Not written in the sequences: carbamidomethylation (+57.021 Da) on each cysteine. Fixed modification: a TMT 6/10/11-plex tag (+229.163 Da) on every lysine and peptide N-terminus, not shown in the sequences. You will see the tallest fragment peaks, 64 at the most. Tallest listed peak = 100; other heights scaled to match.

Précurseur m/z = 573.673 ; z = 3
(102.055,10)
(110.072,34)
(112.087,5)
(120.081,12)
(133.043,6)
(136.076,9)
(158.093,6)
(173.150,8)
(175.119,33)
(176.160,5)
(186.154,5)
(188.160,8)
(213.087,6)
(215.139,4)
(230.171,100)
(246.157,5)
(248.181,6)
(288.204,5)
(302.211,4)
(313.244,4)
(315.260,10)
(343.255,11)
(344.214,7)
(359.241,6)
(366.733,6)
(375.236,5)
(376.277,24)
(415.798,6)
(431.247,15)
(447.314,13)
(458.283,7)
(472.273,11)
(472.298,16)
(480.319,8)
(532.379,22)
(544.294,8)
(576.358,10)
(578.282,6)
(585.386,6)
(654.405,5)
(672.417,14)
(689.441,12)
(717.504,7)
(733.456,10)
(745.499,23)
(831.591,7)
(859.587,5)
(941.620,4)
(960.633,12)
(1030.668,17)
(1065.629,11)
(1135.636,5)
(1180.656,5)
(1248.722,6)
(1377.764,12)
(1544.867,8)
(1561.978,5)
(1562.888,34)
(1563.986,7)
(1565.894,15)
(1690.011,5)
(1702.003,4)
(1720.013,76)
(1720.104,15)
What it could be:
1. IEISVSEAEKR, 99%
Modifications: only the fixed ones; Molecular formula: C69[13C]8H133N17[15N]2O24; Theoretical neutral mass: 1717.9980 Da; Matched intensity: 31%; Bond coverage: 7 of 10; From protein: Sorting nexin-4 (SNX4, O95219); Protein positions: 58-68; Measured neutral mass: 1717.997 Da; Stretches of unproven order: V5-E7, A8-E9
Peak labels: y1 175.119; y2 532.379; y4^2 366.733; b1 343.255; b2 472.298; b3 585.386; b4 672.417; y1-17 158.093; b4-18 654.405; a1 315.260; imm E 102.055; imm R-17 112.087; intact tag 230.171

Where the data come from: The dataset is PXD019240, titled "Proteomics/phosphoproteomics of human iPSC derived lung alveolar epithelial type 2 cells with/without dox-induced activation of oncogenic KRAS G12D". Sample source (organism): Homo sapiens. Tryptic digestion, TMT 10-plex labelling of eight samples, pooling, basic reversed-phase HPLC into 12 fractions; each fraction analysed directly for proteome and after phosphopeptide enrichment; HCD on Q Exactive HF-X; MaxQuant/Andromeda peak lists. The sample: strain: iPSC line with NKX2-1 GFP and SFTPC tdTomato reporters; material: iPSC-derived alveolar epithelial type 2 cells; genotype: doxycycline-inducible KRAS G12D in AAVS1; extract: whole proteome; tmt mix: doxycycline vs vehicle. Digestion of the proteins employed trypsin. Acquisition was done on Q Exactive HF-X. Note that fragments of known charge are reported as if singly charged.